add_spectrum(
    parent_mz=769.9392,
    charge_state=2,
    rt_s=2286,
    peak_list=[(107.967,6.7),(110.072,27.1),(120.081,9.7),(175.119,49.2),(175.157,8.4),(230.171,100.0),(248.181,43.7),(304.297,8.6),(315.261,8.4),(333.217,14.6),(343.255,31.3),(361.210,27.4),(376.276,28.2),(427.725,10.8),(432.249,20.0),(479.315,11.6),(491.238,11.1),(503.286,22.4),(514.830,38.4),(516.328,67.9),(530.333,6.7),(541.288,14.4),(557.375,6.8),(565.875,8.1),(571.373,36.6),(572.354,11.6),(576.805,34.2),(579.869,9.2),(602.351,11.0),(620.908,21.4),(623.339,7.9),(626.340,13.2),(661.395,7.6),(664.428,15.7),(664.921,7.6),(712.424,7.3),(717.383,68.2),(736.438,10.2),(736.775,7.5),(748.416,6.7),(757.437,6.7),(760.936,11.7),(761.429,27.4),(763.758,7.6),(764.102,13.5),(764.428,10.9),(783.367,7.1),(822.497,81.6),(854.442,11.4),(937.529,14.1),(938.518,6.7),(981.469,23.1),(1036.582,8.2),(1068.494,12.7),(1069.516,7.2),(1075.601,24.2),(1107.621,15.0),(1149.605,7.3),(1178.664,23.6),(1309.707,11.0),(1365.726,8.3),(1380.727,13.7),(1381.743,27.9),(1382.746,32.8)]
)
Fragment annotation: 110.072 [imm(H)], 175.119 [y1], 230.171 [cleaved tag], 333.217 [a1], 361.210 [b1], 427.725 [b6++], 432.249 [b2], 503.286 [b3], 541.288 [b8++], 572.354 [y5], 576.805 [b9++], 602.351 [b4], 626.340 [b10++], 717.383 [b5], 760.936 [prec-H2O++], 761.429 [prec-NH3++], 822.497 [y7], 854.442 [b6], 937.529 [y8], 1107.621 [y10], 1178.664 [y11]
ID: [+229.1629]-MAAVDHINAVLR 99%
Precursor error: +2.4 ppm
Bonds covered: 11 of 11
Order taken from the database: none

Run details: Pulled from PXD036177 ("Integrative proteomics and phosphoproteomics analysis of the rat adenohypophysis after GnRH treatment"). Biological source: Rattus norvegicus. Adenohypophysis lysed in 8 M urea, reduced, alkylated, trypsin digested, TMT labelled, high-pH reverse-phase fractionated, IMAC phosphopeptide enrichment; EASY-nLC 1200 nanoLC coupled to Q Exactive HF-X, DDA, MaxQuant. Experimental condition: material: adenohypophysis; multiplexed conditions: negative control and GnRH (gonadorelin) treated. Proteins were digested with trypsin. MS/MS fragmentation: HCD.